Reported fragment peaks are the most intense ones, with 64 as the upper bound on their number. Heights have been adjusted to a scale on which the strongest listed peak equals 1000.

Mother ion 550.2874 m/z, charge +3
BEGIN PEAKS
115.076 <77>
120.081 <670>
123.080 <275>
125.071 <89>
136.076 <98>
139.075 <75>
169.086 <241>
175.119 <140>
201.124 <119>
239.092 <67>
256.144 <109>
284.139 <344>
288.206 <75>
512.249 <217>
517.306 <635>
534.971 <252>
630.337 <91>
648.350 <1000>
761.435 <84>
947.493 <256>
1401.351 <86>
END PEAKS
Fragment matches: {"y1": 175.119, "y2": 288.206, "y4": 517.306, "y5": 648.350, "y6": 761.435, "y8": 947.493, "y5-H2O": 630.337, "internal PW-CO": 256.144, "internal PW": 284.139, "internal PWID": 512.249, "imm. F": 120.081}
First choice: TGFPWIDAIMTQLR
Probability correct: 90%
Formula: C76H117N19O20S | Theoretical neutral mass: 1647.8443 Da | Precursor mass error: -2.4 ppm | Explained intensity: 72% | Bond coverage: 6 of 13 | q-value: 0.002

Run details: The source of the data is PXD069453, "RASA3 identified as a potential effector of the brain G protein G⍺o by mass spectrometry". Sample from Mus musculus. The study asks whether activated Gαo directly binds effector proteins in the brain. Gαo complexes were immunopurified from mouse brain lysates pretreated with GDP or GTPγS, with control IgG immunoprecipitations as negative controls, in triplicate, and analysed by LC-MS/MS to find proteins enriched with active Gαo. Recorded for this sample: material: whole brain lysate immunoprecipitate; treatment: control IgG IP; extract: gel plug in-gel tryptic digest. Proteolysis was carried out with trypsin. The mass spectrometer used for acquisition was Q Exactive Plus.